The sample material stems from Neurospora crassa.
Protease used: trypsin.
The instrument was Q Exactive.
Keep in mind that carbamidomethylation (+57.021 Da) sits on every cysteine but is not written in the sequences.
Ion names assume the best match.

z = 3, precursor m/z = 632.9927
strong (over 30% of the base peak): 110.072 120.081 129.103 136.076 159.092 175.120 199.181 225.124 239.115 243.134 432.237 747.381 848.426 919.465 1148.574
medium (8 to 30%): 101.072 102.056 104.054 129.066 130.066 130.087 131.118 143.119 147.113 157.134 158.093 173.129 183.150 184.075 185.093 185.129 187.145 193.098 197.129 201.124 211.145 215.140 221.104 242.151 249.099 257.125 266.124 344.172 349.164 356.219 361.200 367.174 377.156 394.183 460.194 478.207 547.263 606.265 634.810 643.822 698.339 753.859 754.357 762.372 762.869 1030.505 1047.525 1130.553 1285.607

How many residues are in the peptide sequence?
16 residues in total.

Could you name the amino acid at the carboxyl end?
Arginine, written R.

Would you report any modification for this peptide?
Yep: acetylation on the N-terminus.

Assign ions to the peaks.
ion	m/z
y1+ +R	175.120
y2+ +W	361.200
y3+ +A	432.237
y4+ +D	547.263
y6+ +LS	747.381
y7+ +T	848.426
y8+ +A	919.465
y9+ +Q	1047.525
y10+ +T	1148.574
b2+ +[Acetyl]-SI	243.134
b3+ +I	356.219
y1-NH3+	158.093
y2-NH3+	344.172
y9-NH3+	1030.505
y10-H2O+	1130.553
y11-NH3++	634.810
y12-H2O++	698.339
y13-H2O++	762.372
y13-NH3++	762.869
b2-H2O+	225.124
a1+	102.056
a2+	215.140
int(LS-CO)	173.129
int(LS)	201.124
int(HT-H2O)	221.104
int(HT)	239.115
int(IQ)	242.151
int(QQ)	257.125
int(QH)	266.124
int(QHT-H2O)	349.164
int(QHT)	367.174
int(QQH)	394.183
imm. Q	101.072
imm. H	110.072
imm. W	159.092

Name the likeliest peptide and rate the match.
[Acetyl]-SIIQQHTQATLSDAWR
Match confidence: 0.99
Alternatives: nothing close

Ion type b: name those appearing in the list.
b2 and b3.

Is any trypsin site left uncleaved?
It has none.

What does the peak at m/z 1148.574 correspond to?
m/z 1148.574 is assigned as y10+, that is, the last 10 residues (TQATLSDAWR), charge 1+.